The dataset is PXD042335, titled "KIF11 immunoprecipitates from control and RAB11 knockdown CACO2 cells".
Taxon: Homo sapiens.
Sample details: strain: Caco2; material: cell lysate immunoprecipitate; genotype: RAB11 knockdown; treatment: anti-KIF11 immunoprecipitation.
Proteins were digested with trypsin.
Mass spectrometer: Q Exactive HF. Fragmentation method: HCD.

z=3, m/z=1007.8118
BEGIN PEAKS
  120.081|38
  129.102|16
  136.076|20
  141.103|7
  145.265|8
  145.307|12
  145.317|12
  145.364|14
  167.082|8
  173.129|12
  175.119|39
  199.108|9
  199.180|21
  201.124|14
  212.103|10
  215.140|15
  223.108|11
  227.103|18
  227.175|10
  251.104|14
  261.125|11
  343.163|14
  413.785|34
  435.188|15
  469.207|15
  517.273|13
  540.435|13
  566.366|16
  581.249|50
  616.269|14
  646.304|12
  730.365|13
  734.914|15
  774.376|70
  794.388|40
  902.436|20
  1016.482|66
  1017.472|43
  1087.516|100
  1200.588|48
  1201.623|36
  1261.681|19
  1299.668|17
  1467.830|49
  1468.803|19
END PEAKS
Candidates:
* SYFAFLQTVTGSGM(ox)SEVIANQGAENVER	90%
Mods: oxidation on M14; Chemical formula: C130H201N35O46S; Calculated monoisotopic mass: 3020.4186 Da; Precursor error: -1.7 ppm; Intensity explained: 49%; Cleavages seen: 11 of 27; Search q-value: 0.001; From protein: Exportin-T (XPOT, O43592); Neutral mass: 3020.414 Da; Stretches of unproven order: S1-Y2, F3-A4, L6-E16, G22-E24, N25-E27
Identified fragments:
BEGIN PEAKS
  120.081|38 <immonium F>
  129.102|16 <?>
  136.076|20 <immonium Y>
  141.103|7 <?>
  145.265|8 <?>
  145.307|12 <?>
  145.317|12 <?>
  145.364|14 <?>
  167.082|8 <?>
  173.129|12 <internal TV-CO>
  175.119|39 <y1>
  199.108|9 <?>
  199.180|21 <?>
  201.124|14 <internal TV>
  212.103|10 <?>
  215.140|15 <?>
  223.108|11 <a2>
  227.103|18 <?>
  227.175|10 <?>
  251.104|14 <b2>
  261.125|11 <?>
  343.163|14 <internal ENV>
  413.785|34 <?>
  435.188|15 <?>
  469.207|15 <b4>
  517.273|13 <y4>
  540.435|13 <?>
  566.366|16 <?>
  581.249|50 <?>
  616.269|14 <b5>
  646.304|12 <?>
  730.365|13 <?>
  734.914|15 <?>
  774.376|70 <y7>
  794.388|40 <?>
  902.436|20 <y8>
  1016.482|66 <y9>
  1017.472|43 <?>
  1087.516|100 <y10>
  1200.588|48 <y11>
  1201.623|36 <?>
  1261.681|19 <?>
  1299.668|17 <y12>
  1467.830|49 <?>
  1468.803|19 <?>
END PEAKS